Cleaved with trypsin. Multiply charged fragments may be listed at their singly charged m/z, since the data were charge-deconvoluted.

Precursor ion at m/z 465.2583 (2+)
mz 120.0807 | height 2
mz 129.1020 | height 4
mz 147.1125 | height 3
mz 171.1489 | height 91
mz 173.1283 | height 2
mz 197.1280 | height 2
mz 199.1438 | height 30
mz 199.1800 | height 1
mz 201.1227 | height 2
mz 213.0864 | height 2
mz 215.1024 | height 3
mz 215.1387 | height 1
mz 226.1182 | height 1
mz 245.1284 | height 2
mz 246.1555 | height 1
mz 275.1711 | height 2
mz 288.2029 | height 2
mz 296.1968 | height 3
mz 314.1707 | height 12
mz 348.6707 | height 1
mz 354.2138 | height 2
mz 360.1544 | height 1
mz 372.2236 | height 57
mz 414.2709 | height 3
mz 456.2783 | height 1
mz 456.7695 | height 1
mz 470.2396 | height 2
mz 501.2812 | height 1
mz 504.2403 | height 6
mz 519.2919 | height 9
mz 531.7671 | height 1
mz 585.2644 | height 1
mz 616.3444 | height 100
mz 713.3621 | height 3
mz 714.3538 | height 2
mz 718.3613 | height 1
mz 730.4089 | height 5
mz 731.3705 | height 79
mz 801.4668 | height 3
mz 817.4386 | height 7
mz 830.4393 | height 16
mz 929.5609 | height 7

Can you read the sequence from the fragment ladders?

The precursor sits at m/z 465.2583 with charge 2+, so the neutral mass is 928.502 Da.

Starting from water plus a proton (19.018), the y series reads from the C-terminus:
y1 147.1125: +128.0947 = K
y? 275.1711: +128.0586 = perhaps Q, or A + G (order unknown)
y? 372.2236: +97.0525 = P
y? 519.2919: +147.0683 = F
y? 616.3444: +97.0525 = P
y? 731.3705: +115.0261 = D
y? 830.4393: +99.0688 = V
Step from the last y ion to MH+: 99.07 = V

b ions, from the N-terminus, starting at a proton (1.007):
b2 199.1438: +198.1365 = perhaps V + V
b3 314.1707: +115.0269 = D

Sequence with mass gaps: VVDPFP[128.0586]K.

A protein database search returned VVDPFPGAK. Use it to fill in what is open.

- GA: calculated 128.059, observed 128.0586
Calculated mass 928.502 Da; observed 928.502 Da.

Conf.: 99%
Identified fragments: 616.3444 [y6+] | 171.1489 [a2+] | 731.3705 [y7+] | 372.2236 [y4+] | 199.1438 [b2+] | 830.4393 [y8+] | 314.1707 [b3+] | 519.2919 [y5+] | 129.1020 [y1-H2O+] | 215.1024 [int(VD)] | 713.3621 [y7-H2O+] | 147.1125 [y1+] | 201.1227 [y2-NH3+] | 245.1284 [int(PF)] | 354.2138 [y4-H2O+] | 120.0807 [Imm-F] | 275.1711 [y3+] | 470.2396 [int(PFPGA)] | 213.0864 [int(DP)] | 226.1182 [int(PGA)] | 360.1544 [int(DPF)]